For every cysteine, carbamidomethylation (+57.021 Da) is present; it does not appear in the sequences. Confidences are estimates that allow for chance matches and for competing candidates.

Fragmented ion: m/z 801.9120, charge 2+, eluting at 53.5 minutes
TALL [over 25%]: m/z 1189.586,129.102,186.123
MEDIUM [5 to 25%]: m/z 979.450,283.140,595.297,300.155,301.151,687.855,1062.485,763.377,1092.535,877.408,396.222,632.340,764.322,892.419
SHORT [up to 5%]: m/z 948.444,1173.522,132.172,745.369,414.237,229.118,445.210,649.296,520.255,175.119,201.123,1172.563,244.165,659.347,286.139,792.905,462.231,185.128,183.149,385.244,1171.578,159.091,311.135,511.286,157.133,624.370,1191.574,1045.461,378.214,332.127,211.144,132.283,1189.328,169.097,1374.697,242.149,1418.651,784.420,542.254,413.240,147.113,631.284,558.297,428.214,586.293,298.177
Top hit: IDGKPLSEMGLSAER
Confidence in the match: 0.99
Lower-ranked matches: nothing close
Calculated mass: 1601.8083 Da; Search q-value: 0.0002; Species: Segatella baroniae; Neutral mass: 1601.809 Da; Residues the ladder does not order: G10-L11, S12-E14
Ions assigned: y1 = 175.12 | int PL-28 = 183.15 | int GK = 186.12 | a2 = 201.12 | int PL = 211.14 | b2 = 229.12 | b3 = 286.14 | int PLS = 298.18 | int DGK = 301.15 | b4-18 = 396.22 | b4 = 414.24 | y4 = 462.23 | b5 = 511.29 | y11-18(2+) = 586.29 | y11(2+) = 595.30 | b6 = 624.37 | y6 = 632.34 | y12(2+) = 659.35 | y13(2+) = 687.86 | y14(2+) = 745.37 | y7 = 763.38 | precursor-18(2+) = 792.91 | y8 = 892.42 | y9 = 979.45 | y10 = 1092.54 | y11-18 = 1171.58 | y11-17 = 1172.56 | y11 = 1189.59 | y13 = 1374.70

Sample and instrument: The sample analysed here came from Segatella baroniae B14. Recorded for this sample: strain: B14; material: cells; medium: M2-B. The proteins had been digested by trypsin. Fragment spectra were generated by HCD and measured on Q Exactive HF.